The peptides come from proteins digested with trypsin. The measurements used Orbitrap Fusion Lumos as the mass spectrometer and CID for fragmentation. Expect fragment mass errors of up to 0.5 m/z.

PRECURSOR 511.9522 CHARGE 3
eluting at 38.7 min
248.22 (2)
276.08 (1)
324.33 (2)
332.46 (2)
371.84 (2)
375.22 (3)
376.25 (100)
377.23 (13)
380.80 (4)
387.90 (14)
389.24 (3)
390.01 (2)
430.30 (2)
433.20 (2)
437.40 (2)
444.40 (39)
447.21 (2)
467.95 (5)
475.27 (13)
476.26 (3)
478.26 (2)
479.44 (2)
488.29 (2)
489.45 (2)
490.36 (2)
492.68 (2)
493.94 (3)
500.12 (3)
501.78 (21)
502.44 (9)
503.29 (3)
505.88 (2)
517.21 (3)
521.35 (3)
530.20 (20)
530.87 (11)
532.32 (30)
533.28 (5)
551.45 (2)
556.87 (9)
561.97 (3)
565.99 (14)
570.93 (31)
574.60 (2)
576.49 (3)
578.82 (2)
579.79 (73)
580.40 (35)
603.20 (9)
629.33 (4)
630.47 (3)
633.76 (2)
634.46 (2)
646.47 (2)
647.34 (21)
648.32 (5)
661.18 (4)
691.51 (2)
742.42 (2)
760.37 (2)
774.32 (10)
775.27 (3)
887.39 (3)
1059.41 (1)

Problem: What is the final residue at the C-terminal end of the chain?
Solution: K, lysine.

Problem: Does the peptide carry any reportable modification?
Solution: Yes. Modification list: a TMT 6/10/11-plex tag on K12.

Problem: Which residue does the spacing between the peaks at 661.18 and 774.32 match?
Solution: The spacing of 113.14 matches leucine or isoleucine (L/I), whose residue mass is 113.08.

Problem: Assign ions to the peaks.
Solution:
ion	m/z
y_1	376.25
y_2	475.27
y_3	532.32
y_4	647.34
y_5	760.37
y_8++	551.45
b_4	433.20
b_6	661.18
b_7	774.32
b_7++	387.90
b_8	887.39
b_8++	444.40
b_9++	501.78
b_11++	579.79
y_4-H2O	629.33
b_9-H2O++	492.68
b_11-H2O++	570.93
b_5 or b_10++	530.20
y_1 isotope	377.23
y_2 isotope	476.26
y_3 isotope	533.28
y_4 isotope	648.32
b_7 isotope	775.27

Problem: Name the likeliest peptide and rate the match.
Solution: {"HHGTPMLLDGVK[+229.1629]": "secure, 99%"}

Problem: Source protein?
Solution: Adipose-secreted signaling protein (ADISSP, Q9GZN8), residues 144 to 155.